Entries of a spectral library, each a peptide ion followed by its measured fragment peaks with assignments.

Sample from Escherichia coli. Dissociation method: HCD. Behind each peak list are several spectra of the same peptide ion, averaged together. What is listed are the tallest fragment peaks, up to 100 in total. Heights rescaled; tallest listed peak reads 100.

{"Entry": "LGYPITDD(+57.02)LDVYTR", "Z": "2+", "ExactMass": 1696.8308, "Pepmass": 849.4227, "data": [[136.076, 100, "immonium Y"], [225.098, 86], [183.150, 63], [1154.536, 62, "y9"], [201.124, 54], [129.103, 48], [538.294, 47, "y4"], [211.144, 40], [338.182, 34], [682.839, 34, "y11 2+"], [218.151, 32], [957.521, 29], [175.120, 27, "y1"], [120.081, 27], [1364.670, 27, "y11"], [1361.676, 24], [1048.535, 24], [344.146, 22], [209.129, 22], [302.266, 20], [229.119, 20], [310.177, 20], [1474.768, 18], [1365.656, 18, "y11 isotope"], [147.113, 18], [1053.483, 17, "y8"], [938.457, 17, "y7"], [173.129, 16], [312.155, 15, "int(ITD-H2O)"], [185.092, 14], [1268.621, 14, "y10 isotope"], [1023.565, 14], [1267.609, 13, "y10"], [839.554, 13], [130.087, 13], [215.139, 13], [200.140, 13], [457.232, 13], [524.246, 13], [1175.627, 13], [316.152, 13], [159.092, 12], [798.406, 12], [244.129, 12], [439.227, 12, "y3"], [1276.640, 12], [1028.547, 12], [187.108, 12], [673.830, 11, "y11-H2O 2+"], [857.424, 11], [413.206, 11], [228.134, 10], [279.137, 10], [961.504, 10], [153.139, 10], [1366.691, 10], [181.134, 10], [952.640, 10], [330.171, 10, "int(ITD)"], [890.464, 10], [661.360, 10], [292.165, 10], [1014.553, 10], [689.400, 10], [230.114, 10], [212.104, 9], [653.321, 9, "y5"], [127.087, 9], [312.192, 9, "int(PIT)"], [256.129, 9], [334.178, 9, "b3"], [838.547, 9], [136.087, 9], [371.156, 9], [185.129, 8], [840.569, 8], [320.169, 8], [1029.533, 8], [229.095, 8], [409.220, 8], [197.128, 8], [183.113, 8], [389.168, 8], [159.113, 8], [1290.639, 7], [251.150, 7], [197.105, 7], [171.113, 7, "b2"], [713.856, 7], [636.368, 7], [223.155, 7], [1300.691, 7], [261.158, 7], [242.151, 7], [845.452, 7], [764.369, 7, "y12 2+"], [1013.556, 7], [313.153, 7, "int(ITD-H2O) isotope"], [173.092, 7], [1490.764, 7]]}
Confidence: strong
Competing matches: LGYPITDDLD(+57.02)VYTR - very weak